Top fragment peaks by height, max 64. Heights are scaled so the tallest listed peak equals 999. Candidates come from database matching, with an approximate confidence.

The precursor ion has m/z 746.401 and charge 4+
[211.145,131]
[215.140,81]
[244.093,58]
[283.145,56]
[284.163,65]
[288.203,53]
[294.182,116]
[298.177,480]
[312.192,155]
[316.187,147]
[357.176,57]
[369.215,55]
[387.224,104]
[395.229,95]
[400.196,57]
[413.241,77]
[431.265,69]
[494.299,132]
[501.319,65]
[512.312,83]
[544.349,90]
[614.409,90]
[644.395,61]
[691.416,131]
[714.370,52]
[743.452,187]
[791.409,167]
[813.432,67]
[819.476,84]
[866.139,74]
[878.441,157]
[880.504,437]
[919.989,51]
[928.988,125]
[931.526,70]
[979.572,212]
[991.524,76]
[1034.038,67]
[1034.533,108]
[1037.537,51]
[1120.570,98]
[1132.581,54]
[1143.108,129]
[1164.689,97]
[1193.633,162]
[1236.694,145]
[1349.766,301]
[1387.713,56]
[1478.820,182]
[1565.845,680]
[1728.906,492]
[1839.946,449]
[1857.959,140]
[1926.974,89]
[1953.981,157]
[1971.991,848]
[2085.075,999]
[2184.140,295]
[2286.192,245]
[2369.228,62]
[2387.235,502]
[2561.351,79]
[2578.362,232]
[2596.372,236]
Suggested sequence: TTLAPLTTVIDQYSEGQK(+57.02)VHELNVIR (90%)
Mods: carbamidomethylation on K18
Bond coverage: 20 of 25
From protein: Biotin carboxylase (SMACR_09567, A0A8S8ZG96)
Taxon: Sordaria macrospora
Measured neutral mass: 2981.575 Da
Order not shown by the fragments: T1-L3, P5-L6, G16-Q17, I25-R26
Peak identities:
int. PL: 211.145
int. TL: 215.140
int. DQ: 244.093
y2: 288.203
int. PLT-H2O: 294.182
b3-H2O: 298.177
int. PLT: 312.192
b3: 316.187
int. IDQ: 357.176
b4-H2O: 369.215
b4: 387.224
int. PLTT: 413.241
y4: 501.319
int. PLTTV: 512.312
y5: 614.409
y6: 743.452
y22+++: 866.139
y7: 880.504
y15-H2O++: 919.989
y15++: 928.988
y8: 979.572
y17-H2O++: 1034.038
y17-NH3++: 1034.533
b20++: 1120.570
y19++: 1143.108
y9: 1164.689
y20++: 1193.633
b12-H2O: 1236.694
y11: 1349.766
y12: 1478.820
y13: 1565.845
y14: 1728.906
y15-NH3: 1839.946
y16-H2O: 1953.981
y16: 1971.991
y17: 2085.075
y18: 2184.140
b21: 2369.228
b23-H2O: 2578.362
b23: 2596.372

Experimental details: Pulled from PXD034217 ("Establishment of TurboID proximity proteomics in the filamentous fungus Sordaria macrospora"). The biological material was derived from Sordaria macrospora. Digest: trypsin. What were the spectra measured on? Q Exactive HF. Multiply charged fragments may be listed at their singly charged m/z, since the data were charge-deconvoluted.